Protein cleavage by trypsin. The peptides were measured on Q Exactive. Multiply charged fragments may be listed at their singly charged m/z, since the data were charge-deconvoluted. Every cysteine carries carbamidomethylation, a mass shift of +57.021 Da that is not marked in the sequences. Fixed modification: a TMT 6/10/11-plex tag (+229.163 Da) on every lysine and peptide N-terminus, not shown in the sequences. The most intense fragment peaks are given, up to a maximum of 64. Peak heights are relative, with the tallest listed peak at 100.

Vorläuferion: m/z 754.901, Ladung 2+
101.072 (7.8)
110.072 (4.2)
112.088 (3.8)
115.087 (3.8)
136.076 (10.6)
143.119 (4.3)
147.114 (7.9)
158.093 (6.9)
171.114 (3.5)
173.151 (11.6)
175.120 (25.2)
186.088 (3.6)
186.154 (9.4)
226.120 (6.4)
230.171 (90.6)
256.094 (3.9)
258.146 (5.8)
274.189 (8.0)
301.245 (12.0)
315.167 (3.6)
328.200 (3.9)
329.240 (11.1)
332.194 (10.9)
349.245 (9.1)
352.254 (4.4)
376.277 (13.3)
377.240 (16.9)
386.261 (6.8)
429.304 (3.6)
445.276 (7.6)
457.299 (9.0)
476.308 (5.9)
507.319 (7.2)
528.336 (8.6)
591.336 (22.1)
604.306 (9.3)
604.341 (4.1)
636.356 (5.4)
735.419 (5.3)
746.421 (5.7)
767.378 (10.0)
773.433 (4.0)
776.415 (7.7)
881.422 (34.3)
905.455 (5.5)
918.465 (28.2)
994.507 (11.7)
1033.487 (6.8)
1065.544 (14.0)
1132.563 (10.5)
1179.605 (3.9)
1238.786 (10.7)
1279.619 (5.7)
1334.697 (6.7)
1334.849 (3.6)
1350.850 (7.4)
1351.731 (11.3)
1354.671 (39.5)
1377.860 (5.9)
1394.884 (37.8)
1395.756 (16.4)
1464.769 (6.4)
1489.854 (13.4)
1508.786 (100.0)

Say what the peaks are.
m/z 175.120: y1 +R
m/z 604.341: y6
m/z 918.465: y9 +GQE
m/z 1033.487: y10 +D
m/z 1132.563: y11 +V
m/z 377.240: b1 +F
m/z 476.308: b2 +V
m/z 591.336: b3 +D
m/z 776.415: b5 +GQ
m/z 905.455: b6 +E
m/z 1334.697: b11
m/z 158.093: y1-NH3
m/z 328.200: y3-NH3
m/z 349.245: a1
m/z 1508.786: precursor
m/z 101.072: Q immonium
m/z 112.088: R-NH3 immonium
m/z 230.171: cleaved tag

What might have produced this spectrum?
FVDGQEGTTGLR 0.99

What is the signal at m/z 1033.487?
Peak at m/z 1033.487, assigned y10: the last 10 residues (DGQEGTTGLR), charge 1+.

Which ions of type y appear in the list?
y1, y6, y9, y10 and y11.

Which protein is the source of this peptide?
N-acetyl-gamma-glutamyl-phosphate reductase (argC1, Q0KF49), residues 6 to 17.